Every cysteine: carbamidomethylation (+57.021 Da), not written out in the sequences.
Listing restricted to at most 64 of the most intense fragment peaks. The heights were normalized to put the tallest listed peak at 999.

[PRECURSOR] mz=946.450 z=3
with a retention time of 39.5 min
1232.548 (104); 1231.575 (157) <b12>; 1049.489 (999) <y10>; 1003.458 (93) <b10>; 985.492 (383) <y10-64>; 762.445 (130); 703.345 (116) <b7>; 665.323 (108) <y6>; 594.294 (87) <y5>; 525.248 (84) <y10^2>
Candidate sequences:
1. AM(+15.99)ATALQNGEIDVAASTQPDATAAQTM(+15.99)K - 0.60

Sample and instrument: The biological material was derived from Amycolatopsis mediterranei S699. Peptides were generated by digestion with trypsin. For these measurements the instrument was Q Exactive.